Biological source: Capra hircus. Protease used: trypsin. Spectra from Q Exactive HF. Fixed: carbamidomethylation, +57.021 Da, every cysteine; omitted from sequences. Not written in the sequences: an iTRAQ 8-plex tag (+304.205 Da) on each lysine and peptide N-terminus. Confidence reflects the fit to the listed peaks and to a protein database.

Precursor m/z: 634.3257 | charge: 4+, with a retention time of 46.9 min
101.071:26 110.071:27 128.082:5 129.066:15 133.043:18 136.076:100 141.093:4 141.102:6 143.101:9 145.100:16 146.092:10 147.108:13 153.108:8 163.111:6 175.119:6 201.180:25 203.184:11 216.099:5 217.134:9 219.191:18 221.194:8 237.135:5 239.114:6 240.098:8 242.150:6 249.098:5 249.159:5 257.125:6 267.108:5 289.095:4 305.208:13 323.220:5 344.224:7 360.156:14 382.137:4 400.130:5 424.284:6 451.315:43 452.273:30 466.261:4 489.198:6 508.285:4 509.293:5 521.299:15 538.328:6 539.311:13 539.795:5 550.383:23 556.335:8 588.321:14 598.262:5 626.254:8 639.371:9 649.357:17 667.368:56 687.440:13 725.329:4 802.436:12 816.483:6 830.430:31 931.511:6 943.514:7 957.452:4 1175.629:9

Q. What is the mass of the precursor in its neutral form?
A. Mass (neutral) 2533.274 Da, computed as (m/z − 1.00728) × 4.

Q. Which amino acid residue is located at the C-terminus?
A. The residue is lysine (K).

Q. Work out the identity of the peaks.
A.
  451.315 y1
  550.383 y2
  687.440 y3
  344.224 y3²⁺
  816.483 y4
  931.511 y5
  466.261 y5²⁺
  539.795 y6²⁺
  1175.629 y7
  588.321 y7²⁺
  539.311 b2
  667.368 b3
  830.430 b4
  943.514 b5
  521.299 b2-H2O
  649.357 b3-H2O
  424.284 a1
  639.371 a3
  802.436 a4
  216.099 SQ internal
  237.135 HV internal
  239.114 EH-CO internal
  242.150 LQ internal
  249.098 EH-H2O internal
  257.125 QQ internal
  267.108 EH internal
  289.095 QC internal
  360.156 PFD internal
  382.137 DEH internal
  489.198 PFDE internal
  626.254 PFDEH internal
  101.071 Imm-Q
  110.071 Imm-H
  133.043 Imm-C(cam)
  136.076 Imm-Y

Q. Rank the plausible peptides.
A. FSQYLQQCPFDEHVK, 0.99

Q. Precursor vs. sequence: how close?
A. Expected m/z 634.3294; deviation -5.8 ppm.

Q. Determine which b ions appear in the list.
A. b2, b3, b4 and b5.

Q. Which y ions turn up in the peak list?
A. y1, y2, y3, y4, y5, y6 and y7.

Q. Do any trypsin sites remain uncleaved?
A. No missed cleavages.